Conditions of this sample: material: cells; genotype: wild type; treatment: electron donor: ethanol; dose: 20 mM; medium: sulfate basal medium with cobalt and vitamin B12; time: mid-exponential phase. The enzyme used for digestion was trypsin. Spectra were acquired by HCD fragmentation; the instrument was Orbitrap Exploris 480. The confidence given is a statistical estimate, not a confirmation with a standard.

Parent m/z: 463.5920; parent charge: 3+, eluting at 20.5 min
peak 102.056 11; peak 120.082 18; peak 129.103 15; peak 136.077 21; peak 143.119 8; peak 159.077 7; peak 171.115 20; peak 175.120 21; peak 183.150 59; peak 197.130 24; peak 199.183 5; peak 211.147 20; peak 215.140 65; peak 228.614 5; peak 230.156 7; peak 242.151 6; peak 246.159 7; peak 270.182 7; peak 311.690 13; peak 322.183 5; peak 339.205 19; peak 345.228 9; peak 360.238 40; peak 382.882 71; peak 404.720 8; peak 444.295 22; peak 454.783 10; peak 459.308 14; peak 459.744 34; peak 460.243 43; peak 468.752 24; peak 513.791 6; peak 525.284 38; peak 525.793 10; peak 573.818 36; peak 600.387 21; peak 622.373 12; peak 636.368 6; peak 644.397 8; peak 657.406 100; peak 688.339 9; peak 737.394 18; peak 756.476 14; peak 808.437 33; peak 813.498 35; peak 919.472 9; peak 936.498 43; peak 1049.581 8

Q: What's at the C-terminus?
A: Arginine [R].

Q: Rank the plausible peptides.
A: ELPIQADYVGKR
Match confidence: 99%

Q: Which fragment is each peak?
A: 102.056 [a1]; 136.077 [Imm-Y]; 175.120 [y1]; 183.150 [int. LP-CO]; 211.147 [int. LP]; 215.140 [a2]; 230.156 [y4^2]; 242.151 [int. IQ]; 311.690 [y5^2]; 322.183 [b3-H2O]; 339.205 [int. PIQ]; 360.238 [y3]; 382.882 [y10^3]; 404.720 [y7^2]; 459.308 [y4]; 459.744 [y8-H2O^2]; 460.243 [y8-NH3^2]; 468.752 [y8^2]; 573.818 [y10^2]; 622.373 [y5]; 688.339 [int. PIQADY]; 737.394 [y6]; 808.437 [y7]; 919.472 [y8-NH3]; 936.498 [y8]; 1049.581 [y9]
Probably co-isolated: LGVGGVVVAR/2 at m/z 463.79, with 171.115 [b2]; 246.159 [y2]; 270.182 [b3]; 345.228 [y3]; 444.295 [y4]; 600.387 [y6]; 657.406 [y7]; 756.476 [y8]; 813.498 [y9]